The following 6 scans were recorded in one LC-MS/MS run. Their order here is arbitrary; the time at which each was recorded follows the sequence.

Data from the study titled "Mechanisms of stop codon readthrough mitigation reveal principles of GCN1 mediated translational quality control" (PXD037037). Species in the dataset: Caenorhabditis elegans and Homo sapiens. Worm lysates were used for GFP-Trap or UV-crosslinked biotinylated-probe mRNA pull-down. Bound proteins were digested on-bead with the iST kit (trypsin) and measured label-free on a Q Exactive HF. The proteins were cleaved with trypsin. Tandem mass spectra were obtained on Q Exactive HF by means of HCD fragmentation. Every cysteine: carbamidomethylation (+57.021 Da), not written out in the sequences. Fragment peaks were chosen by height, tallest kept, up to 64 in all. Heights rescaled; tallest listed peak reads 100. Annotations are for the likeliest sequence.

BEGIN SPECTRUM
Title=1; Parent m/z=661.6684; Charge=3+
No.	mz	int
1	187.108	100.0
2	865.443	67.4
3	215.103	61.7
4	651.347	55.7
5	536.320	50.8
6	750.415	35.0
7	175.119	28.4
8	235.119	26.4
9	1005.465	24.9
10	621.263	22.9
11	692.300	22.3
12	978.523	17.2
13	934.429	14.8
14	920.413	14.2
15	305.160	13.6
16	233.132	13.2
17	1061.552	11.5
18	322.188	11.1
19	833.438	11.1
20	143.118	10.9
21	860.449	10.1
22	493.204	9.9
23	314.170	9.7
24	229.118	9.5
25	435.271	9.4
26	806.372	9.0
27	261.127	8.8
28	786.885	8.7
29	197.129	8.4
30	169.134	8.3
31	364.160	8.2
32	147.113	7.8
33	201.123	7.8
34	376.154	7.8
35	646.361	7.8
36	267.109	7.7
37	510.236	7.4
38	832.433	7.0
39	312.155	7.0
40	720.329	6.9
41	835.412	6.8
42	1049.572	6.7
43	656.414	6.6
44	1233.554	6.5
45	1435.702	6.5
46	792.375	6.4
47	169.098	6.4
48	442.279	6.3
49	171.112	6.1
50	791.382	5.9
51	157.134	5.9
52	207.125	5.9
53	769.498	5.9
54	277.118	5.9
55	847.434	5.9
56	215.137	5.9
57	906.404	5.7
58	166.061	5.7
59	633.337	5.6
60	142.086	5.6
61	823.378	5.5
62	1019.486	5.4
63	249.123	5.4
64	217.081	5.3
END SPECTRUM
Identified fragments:
175.119  y1
322.188  y2
435.271  y3
536.320  y4
651.347  y5
750.415  y6
865.443  y7
978.523  y8
1049.572  y9
1435.702  y12
786.885  y13^2
835.412  y14^2
215.103  b2
314.170  b3
806.372  b7
934.429  b8
1005.465  b9
305.160  y2-NH3
633.337  y5-H2O
847.434  y7-H2O
187.108  a2
169.134  int(VP-CO)
197.129  int(VP)
201.123  int(LD-CO)
207.125  int(PH-CO)
215.137  int(TI)
217.081  int(DT)
229.118  int(LD)
235.119  int(PH)
267.109  int(HE)
364.160  int(PHE)
493.204  int(PHEE)
621.263  int(PHEEQ)
692.300  int(PHEEQA)
Peptide: DVVPHEEQALDVDTIFR
Estimated confidence: 0.99
tR = 137.4 min

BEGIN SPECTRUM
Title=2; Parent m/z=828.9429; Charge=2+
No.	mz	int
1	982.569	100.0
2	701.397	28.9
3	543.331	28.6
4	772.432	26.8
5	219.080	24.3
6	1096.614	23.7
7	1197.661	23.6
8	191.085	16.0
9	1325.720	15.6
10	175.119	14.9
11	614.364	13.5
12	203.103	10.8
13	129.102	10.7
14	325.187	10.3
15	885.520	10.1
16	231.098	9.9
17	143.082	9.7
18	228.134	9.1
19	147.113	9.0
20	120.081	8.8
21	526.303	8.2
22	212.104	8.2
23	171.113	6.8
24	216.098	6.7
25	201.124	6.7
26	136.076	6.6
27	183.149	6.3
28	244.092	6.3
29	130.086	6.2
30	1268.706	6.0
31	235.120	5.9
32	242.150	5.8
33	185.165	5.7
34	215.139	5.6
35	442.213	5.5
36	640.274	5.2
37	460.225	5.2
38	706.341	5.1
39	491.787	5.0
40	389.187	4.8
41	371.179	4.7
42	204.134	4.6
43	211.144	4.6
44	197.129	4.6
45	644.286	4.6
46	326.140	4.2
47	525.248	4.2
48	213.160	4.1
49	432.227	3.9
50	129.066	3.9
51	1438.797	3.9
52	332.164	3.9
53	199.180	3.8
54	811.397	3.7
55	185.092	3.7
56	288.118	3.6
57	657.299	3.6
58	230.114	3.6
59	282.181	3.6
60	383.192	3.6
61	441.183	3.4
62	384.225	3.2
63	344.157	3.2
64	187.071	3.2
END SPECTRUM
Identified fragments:
175.119  y1
543.331  y5
614.364  y6
701.397  y7
772.432  y8
885.520  y9
982.569  y10
491.787  y10^2
1096.614  y11
1197.661  y12
1268.706  y13
1325.720  y14
1438.797  y15
219.080  b2
332.164  b3
389.187  b4
460.225  b5
526.303  y5-NH3
371.179  b4-H2O
442.213  b5-H2O
657.299  b7-H2O
191.085  a2
432.227  a5
129.066  int(GA)
171.113  int(LG)
183.149  int(PL-CO)
197.129  int(TI-H2O)
211.144  int(PL)
212.104  int(NP)
215.139  int(TI)
216.098  int(TN)
230.114  int(GAT)
242.150  int(LGA)
282.181  int(PLA)
325.187  int(NPL)
344.157  int(GATN)
Peptide: SMLGATNPLASAPGTIR
Estimated confidence: 0.99
tR = 120.3 min

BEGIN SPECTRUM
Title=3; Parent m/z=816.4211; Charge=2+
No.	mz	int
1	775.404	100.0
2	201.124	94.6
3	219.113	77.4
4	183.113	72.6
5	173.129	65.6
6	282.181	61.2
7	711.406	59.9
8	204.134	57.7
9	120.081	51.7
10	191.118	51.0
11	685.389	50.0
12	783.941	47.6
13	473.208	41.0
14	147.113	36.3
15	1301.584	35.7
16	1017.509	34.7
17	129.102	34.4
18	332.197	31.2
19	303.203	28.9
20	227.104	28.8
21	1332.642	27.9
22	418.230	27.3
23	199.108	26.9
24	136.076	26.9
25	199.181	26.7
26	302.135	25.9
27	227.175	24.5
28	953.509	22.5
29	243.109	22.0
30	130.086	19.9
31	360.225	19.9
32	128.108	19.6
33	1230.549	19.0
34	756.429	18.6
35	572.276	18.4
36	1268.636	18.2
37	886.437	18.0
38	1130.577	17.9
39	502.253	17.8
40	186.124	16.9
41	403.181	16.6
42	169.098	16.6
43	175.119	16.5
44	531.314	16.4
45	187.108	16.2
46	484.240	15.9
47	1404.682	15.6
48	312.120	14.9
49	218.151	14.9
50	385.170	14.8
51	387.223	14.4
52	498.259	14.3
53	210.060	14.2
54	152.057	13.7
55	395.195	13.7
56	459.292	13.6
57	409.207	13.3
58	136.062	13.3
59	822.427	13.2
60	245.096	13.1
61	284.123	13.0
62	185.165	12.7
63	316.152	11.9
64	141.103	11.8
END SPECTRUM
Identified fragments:
147.113  y1
204.134  y2
303.203  y3
418.230  y4
531.314  y5
775.404  y7
1017.509  y9
1332.642  y12
201.124  b2
387.223  b4
502.253  b5
129.102  y1-H2O
130.086  y1-NH3
186.124  y2-H2O
187.108  y2-NH3
711.406  y7-CH4SO
886.437  y8-NH3
953.509  y9-CH4SO
183.113  b2-H2O
282.181  b3-H2O
484.240  b5-H2O
173.129  a2
243.109  int(NQ)
245.096  int(PM(ox))
284.123  int(VSD-H2O)
302.135  int(VSD)
316.152  int(SDI)
403.181  int(TVSD)
473.208  int(PM(ox)LD)
572.276  int(PM(ox)LDV)
Peptide: VTVSDINQPM(ox)LDVGK
Estimated confidence: 0.99
Probable co-eluting peptide: AFIADEDDAPEVNVK/2 at m/z 816.89, with b2 219.113, b3 332.197, y3 360.225, y4 459.292, y6 685.389, y7 756.429, y11 1230.549, y12 1301.584
tR = 96.1 min

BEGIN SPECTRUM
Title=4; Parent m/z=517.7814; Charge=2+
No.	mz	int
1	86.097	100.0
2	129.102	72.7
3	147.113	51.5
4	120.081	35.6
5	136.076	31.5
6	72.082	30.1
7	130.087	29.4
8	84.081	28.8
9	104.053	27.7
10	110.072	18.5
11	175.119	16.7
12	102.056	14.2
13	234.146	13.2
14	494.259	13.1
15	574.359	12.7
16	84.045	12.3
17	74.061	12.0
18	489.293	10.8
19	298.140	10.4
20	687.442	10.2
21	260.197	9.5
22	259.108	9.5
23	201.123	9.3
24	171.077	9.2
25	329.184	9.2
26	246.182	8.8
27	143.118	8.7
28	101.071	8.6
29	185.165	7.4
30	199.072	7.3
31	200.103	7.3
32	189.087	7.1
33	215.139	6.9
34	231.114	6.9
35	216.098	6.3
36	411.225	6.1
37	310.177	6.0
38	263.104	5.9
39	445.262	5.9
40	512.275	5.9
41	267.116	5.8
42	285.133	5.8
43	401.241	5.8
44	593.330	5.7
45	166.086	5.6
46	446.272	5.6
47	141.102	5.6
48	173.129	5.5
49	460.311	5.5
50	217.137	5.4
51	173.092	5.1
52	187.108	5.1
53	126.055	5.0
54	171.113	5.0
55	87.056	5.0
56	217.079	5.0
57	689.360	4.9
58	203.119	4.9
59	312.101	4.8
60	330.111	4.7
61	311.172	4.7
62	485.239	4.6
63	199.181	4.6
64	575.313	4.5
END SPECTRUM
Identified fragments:
147.113  y1
246.182  y2
460.311  y4
574.359  y5
687.442  y6
217.079  b2
129.102  y1-H2O
130.087  y1-NH3
199.072  b2-H2O
330.111  b3-H2O
102.056  a1
189.087  a2
311.172  int(LNT-H2O)
329.184  int(LNT)
72.082  immonium V
74.061  immonium T
84.045  immonium E-H2O
84.081  immonium K-NH3
86.097  immonium L/I
87.056  immonium N
104.053  immonium M
Peptide: ESMLNTLVK
Estimated confidence: 0.99
tR = 95.3 min

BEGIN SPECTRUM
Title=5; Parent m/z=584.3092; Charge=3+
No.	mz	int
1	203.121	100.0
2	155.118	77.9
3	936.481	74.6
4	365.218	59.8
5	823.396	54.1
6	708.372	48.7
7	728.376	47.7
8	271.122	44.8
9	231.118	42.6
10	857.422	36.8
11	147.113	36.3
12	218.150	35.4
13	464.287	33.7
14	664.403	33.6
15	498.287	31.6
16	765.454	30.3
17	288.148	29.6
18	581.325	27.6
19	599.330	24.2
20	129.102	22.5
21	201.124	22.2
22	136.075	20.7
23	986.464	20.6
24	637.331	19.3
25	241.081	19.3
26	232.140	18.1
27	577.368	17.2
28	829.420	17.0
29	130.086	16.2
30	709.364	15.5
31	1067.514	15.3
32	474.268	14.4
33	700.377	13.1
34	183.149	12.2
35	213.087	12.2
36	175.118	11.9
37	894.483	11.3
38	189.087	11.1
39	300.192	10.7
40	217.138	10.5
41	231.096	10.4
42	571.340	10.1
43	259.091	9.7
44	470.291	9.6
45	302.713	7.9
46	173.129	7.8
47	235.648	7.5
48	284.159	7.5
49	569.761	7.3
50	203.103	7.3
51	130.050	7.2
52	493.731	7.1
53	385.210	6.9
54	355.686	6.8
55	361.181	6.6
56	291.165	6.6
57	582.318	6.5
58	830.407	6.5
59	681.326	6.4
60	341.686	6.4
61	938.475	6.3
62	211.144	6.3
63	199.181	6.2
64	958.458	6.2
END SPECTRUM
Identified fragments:
147.113  y1
218.150  y2
365.218  y3
464.287  y4
577.368  y5
664.403  y6
765.454  y7
894.483  y8
288.148  b2
498.287  b4
599.330  b5
728.376  b6
857.422  b7
986.464  b8
493.731  b8^2
129.102  y1-H2O
130.086  y1-NH3
201.124  y2-NH3
271.122  b2-NH3
581.325  b5-H2O
291.165  b5-H2O^2
355.686  b6-H2O^2
470.291  a4
571.340  a5
700.377  a6
829.420  a7
183.149  int(PL-CO)
189.087  int(TS)
203.103  int(TE-CO)
211.144  int(PL)
213.087  int(TE-H2O)
231.096  int(TE)
241.081  int(EE-H2O)
259.091  int(EE)
300.192  int(SLV)
Peptide: MRPLTEEETSLVFAK
Estimated confidence: 0.99
tR = 108.3 min

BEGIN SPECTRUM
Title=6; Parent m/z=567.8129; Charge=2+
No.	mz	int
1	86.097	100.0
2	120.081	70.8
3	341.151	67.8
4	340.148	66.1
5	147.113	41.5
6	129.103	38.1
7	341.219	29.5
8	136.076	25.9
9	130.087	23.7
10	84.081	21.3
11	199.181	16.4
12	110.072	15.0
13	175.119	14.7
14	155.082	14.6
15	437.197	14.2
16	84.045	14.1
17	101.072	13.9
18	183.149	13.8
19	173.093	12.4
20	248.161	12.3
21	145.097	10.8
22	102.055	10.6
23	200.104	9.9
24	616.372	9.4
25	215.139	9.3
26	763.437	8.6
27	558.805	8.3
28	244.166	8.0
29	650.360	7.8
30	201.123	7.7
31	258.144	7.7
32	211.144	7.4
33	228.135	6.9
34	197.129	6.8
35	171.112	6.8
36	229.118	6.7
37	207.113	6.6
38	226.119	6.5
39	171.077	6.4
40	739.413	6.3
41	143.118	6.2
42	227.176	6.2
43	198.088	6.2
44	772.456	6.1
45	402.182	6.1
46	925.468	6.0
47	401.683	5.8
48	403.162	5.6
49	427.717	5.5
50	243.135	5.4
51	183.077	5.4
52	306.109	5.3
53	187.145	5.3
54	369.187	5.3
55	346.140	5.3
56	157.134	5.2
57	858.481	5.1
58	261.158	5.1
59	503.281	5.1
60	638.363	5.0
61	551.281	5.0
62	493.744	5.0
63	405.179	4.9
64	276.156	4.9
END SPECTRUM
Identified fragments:
147.113  y1
276.156  y2
503.281  y4
616.372  y5
772.456  y7
129.103  y1-H2O
130.087  y1-NH3
258.144  y2-H2O
198.088  b2-H2O
346.140  b3-NH3
402.182  b4-H2O
403.162  b4-NH3
101.072  a1
558.805  prec-H2O^2
341.219  int(LNI)
84.045  immonium E-H2O
84.081  immonium K-NH3
86.097  immonium L/I
102.055  immonium E
120.081  immonium F
Peptide: QSFGVLNIEK
Estimated confidence: 0.99
tR = 102.2 min